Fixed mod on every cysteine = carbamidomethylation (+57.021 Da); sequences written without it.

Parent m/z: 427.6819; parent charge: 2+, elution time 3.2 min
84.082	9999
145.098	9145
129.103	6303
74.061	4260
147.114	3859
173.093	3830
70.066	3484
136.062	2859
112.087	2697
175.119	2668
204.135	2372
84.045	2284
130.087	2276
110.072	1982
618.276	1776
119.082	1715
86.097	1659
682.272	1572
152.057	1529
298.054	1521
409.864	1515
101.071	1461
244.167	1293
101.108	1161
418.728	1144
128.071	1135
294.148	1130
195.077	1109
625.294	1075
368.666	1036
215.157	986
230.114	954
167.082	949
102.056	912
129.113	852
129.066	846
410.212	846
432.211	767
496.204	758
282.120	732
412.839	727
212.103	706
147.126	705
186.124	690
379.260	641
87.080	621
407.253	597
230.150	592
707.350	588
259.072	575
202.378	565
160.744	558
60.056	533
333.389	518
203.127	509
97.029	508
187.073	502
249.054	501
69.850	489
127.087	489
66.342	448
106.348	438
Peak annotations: [(147.114, "y1 +K"), (294.148, "y2 +M[+15.9949]"), (496.204, "y4 +SD"), (682.272, "y6 +GE"), (173.093, "b2 +TA"), (230.114, "b3 +G"), (129.103, "y1-18"), (130.087, "y1-17"), (230.150, "y2-64"), (432.211, "y4-64"), (618.276, "y6-64"), (212.103, "b3-18"), (74.061, "a1"), (145.098, "a2"), (84.045, "imm E-18"), (84.082, "imm K-17"), (101.108, "imm K"), (102.056, "imm E")]
Proposed peptide: TAGESDM[+15.9949]K
How sure: very strong, 99%
Competing matches: none found
Mods: oxidation on M7
Formula: C32H55N9O16S
Matched intensity: 52%
Bonds covered: 5 of 7
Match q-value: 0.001
Protein's organism: Homo sapiens
Precursor neutral mass: 853.349 Da
Order not fixed by the main ion series: T1-A2, S5-D6

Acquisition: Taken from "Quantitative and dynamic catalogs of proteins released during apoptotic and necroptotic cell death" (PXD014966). Source organism: Homo sapiens. Cleaved with trypsin. Fragmentation was done with HCD.